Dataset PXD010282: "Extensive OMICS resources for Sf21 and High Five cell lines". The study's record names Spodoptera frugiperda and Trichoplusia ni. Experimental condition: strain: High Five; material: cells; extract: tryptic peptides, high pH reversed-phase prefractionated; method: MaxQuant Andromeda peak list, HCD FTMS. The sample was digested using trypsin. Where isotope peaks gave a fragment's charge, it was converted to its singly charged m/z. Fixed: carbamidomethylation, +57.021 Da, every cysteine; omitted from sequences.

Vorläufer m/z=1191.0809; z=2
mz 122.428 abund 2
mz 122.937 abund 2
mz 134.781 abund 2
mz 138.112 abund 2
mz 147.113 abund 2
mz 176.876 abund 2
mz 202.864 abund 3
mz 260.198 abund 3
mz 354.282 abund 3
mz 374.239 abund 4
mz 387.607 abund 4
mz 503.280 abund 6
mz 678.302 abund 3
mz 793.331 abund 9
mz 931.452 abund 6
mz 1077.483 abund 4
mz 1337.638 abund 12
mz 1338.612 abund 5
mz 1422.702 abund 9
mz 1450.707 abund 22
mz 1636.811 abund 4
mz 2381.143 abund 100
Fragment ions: 147.113 is y1; 260.198 is y2; 374.239 is y3; 503.280 is y4; 678.302 is b5; 793.331 is b6; 931.452 is y8; 1077.483 is b9; 1337.638 is b11; 1450.707 is b12
Candidates, best first:
- YGWRDDGNLIFIANQDENIK 0.90
PTMs: none; Theoretical neutral mass: 2380.1448 Da; Matched intensity: 34%; Backbone bonds with an ion: 9 of 19; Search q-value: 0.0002; Precursor neutral mass: 2380.147 Da; Order not fixed by the main ion series: Y1-D5, G7-L9, I10-F11, A13-D16